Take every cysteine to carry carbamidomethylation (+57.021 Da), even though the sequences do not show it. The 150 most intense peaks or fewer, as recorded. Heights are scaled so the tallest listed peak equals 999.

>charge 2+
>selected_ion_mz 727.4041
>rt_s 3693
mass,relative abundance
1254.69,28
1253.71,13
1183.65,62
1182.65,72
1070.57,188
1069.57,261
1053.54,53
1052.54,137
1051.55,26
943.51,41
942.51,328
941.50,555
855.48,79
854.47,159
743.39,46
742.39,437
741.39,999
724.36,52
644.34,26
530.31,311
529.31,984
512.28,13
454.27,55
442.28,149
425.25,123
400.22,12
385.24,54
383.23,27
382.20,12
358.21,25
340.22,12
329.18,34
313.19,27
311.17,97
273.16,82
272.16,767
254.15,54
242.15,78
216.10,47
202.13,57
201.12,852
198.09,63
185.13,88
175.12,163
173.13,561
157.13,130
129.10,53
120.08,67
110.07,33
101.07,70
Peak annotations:
175.12,y1 +R
442.28,y4 +PGI
529.31,y5 +S
644.34,y6 +D
741.39,y7 +P
854.47,y8 +L
941.50,y9 +S
1069.57,y10 +Q
1182.65,y11 +L
201.12,b2 +SL
272.16,b3 +A
385.24,b4 +L
425.25,y4-NH3
512.28,y5-NH3
724.36,y7-NH3
1051.55,y10-H2O
1052.54,y10-NH3
254.15,b3-H2O
173.13,a2
157.13,int LA-CO
185.13,int LA
198.09,int QS-H2O
216.10,int QS
242.15,int LQ
311.17,int LQS-H2O
313.19,int ALQ
329.18,int LQS
400.22,int ALQS
101.07,imm. Q
202.13,b2 13C
273.16,b3 13C
530.31,y5 13C
742.39,y7 13C
743.39,y7 13C2
855.48,y8 13C
942.51,y9 13C
943.51,y9 13C2
1053.54,y10-NH3 13C
1070.57,y10 13C
1183.65,y11 13C
Sequence: SLALQSLPDSPGIR (confidence 0.99)
Modified residues: none; Formula: C63H108N18O21; Precursor mass error: +0.0 ppm; Matched intensity: 96%; Bonds covered: 10 of 13; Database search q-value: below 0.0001; Neutral mass: 1452.794 Da

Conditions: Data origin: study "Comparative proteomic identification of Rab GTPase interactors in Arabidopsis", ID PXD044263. Sample source (organism): Arabidopsis thaliana. Sample details: strain: Col-0; material: roots; treatment: naphthyl acetic acid; dose: 5 µM; time: 3 days after treatment (17 days growth); medium: 0.3x Murashige and Skoog, 1% sucrose, liquid; extract: anti-GFP co-immunoprecipitation of crosslinked microsomes. Protease: trypsin. Data were collected on Q Exactive.